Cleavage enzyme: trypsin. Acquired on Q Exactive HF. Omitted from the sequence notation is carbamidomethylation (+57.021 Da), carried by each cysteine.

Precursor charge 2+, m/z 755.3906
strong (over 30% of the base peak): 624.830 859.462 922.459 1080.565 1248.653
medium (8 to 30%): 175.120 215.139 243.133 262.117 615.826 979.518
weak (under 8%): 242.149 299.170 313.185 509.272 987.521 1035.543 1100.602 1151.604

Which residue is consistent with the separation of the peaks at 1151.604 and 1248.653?
It works out to 97.049, which fits proline (P) (residue mass 97.053).

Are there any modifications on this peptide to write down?
No.

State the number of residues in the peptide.
A total of 13 residues.

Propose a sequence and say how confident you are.
FNPATGETEIFKR [very likely, 90%]

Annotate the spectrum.
175.120 is y1 | 215.139 is int(EI-CO) | 243.133 is int(EI) | 262.117 is b2 | 615.826 is y11-H2O++ | 624.830 is y11++ | 979.518 is y8 | 1080.565 is y9 | 1151.604 is y10 | 1248.653 is y11

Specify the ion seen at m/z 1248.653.
The signal at m/z 1248.653 corresponds to y11, namely the last 11 residues (PATGETEIFKR), charge 1+.

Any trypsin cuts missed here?
1; cleavage was missed after K12.

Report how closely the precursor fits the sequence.
Calculated m/z 755.3884 implies an error of +2.8 ppm.

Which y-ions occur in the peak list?
y1, y8, y9, y10 and y11.